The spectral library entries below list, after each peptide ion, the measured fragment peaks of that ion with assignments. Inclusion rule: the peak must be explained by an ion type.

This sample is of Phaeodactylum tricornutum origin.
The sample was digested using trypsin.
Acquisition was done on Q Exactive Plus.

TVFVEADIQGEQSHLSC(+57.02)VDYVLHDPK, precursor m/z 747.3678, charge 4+
226.1537, 15 (y2-H2O)
244.1645, 100 (y2)
298.1017, 17 (internal EAD-H2O)
300.1537, 9 (internal VEA)
316.1122, 16 (internal EAD)
348.1908, 27 (b3)
359.1906, 8 (y3)
366.1750, 16 (internal LHD)
376.1856, 12 (internal FVE)
415.1800, 10 (internal VEAD)
465.2444, 6 (internal VLHD)
496.2491, 13 (y4)
609.3329, 14 (y5)
708.4066, 6 (y6)
835.4048, 7 (y14^2)
854.4506, 6 (y7-NH3)
986.4939, 11 (y8)
992.4632, 30 (y17^2)
1047.5009, 6 (y18-H2O^2)
1047.9829, 19 (y18-NH3^2)
1056.4891, 8 (y18^2)
1113.0326, 6 (y19^2)
1170.5483, 7 (y20^2)
1206.0692, 6 (y21^2)
1270.5941, 7 (y22^2)
1332.6239, 16 (y11)
1445.7062, 7 (y12)
ID confidence: high

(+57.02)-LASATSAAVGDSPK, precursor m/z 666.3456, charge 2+
129.1016, 46 (y1-H2O)
130.0858, 11 (y1-NH3)
131.0814, 3 (internal AS-CO)
141.0645, 3 (internal AS-H2O)
143.1170, 100 (a1)
147.1115, 13 (y1)
155.0802, 4 (internal AT-H2O)
159.0755, 8 (internal AS)
173.0913, 4 (internal AT)
185.0907, 6 (internal SP)
212.1017, 8 (internal ASA-H2O)
214.1535, 63 (a2)
230.1129, 3 (internal ASA)
242.1483, 20 (b2)
244.1643, 10 (y2)
311.1686, 8 (b3-H2O)
329.1800, 8 (b3)
331.1949, 10 (y3)
382.2073, 6 (b4-H2O)
503.2436, 14 (y5)
602.3046, 8 (y6)
673.3414, 6 (y7)
744.3831, 6 (y8)
831.4131, 12 (y9)
932.4642, 15 (y10)
1072.5078, 2 (y12-H2O)
1090.5297, 32 (y12)
1161.5656, 12 (y13)
ID confidence: high

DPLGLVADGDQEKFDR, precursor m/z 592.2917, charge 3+
143.1172, 73 (internal LG-CO)
171.1119, 59 (internal LG)
175.1182, 100 (y1)
183.1481, 32 (internal PL-CO)
185.0912, 66 (a2)
211.1433, 16 (internal PL)
213.0860, 55 (b2)
240.1330, 15 (internal EK-H2O)
258.1419, 12 (internal EK)
270.1796, 30 (internal GLV)
286.1375, 13 (internal VAD)
290.1447, 13 (y2)
308.1584, 23 (b3-H2O)
326.1703, 22 (b3)
383.1915, 31 (b4)
403.1953, 13 (y6-NH3^2)
437.2116, 30 (y3)
497.7296, 41 (y8^2)
555.2415, 24 (y9^2)
565.3071, 27 (y4)
640.2961, 34 (y11^2)
694.3563, 14 (y5)
725.3501, 24 (y13^2)
822.4091, 26 (y6)
994.4526, 50 (y8)
1109.4814, 47 (y9)
1180.5182, 65 (y10)
1279.5754, 17 (y11)
ID confidence: very high